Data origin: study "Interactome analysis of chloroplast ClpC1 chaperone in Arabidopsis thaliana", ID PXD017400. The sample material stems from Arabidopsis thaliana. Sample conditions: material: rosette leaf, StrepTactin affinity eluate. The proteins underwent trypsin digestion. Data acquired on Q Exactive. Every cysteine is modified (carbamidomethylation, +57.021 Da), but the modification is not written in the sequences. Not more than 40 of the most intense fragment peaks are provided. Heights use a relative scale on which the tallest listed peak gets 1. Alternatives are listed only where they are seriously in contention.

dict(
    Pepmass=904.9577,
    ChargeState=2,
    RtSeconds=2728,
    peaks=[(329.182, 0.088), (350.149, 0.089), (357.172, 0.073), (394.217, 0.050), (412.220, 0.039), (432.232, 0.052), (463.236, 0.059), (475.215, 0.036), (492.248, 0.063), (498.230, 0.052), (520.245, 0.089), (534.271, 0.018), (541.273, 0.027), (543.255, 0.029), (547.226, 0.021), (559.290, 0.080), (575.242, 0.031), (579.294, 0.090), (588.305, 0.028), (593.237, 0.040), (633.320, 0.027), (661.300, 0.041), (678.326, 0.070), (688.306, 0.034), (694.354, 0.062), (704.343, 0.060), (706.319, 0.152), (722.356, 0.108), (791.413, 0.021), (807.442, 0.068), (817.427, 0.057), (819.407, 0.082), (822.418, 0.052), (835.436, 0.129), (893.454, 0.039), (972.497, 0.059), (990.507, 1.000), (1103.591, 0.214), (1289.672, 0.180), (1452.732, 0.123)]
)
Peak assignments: YW internal (350.149), PAGSV internal (412.220), IYW internal (463.236), a5 (492.248), b5 (520.245), PAGSVF internal (559.290), y4 (579.294), a6 (678.326), b6-H2O (688.306), b6 (706.319), a7 (791.413), b7 (819.407), y7 (822.418), y8 (893.454), y9-H2O (972.497), y9 (990.507), y10 (1103.591), y11 (1289.672), y12 (1452.732)
Sequences that fit: {"AGDIYWIPAGSVFYLH": "99%"}
Elemental formula: C89H121N19O22
Theoretical neutral mass: 1807.8934 Da
Mass error: +4.1 ppm
Share of listed intensity explained: 70%
Backbone bonds with an ion: 7 of 15
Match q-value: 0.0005
Neutral mass: 1807.901 Da
Peptide ends: one end was not made by the enzyme
Stretches of unproven order: A1-I4, G10-V12, F13-H16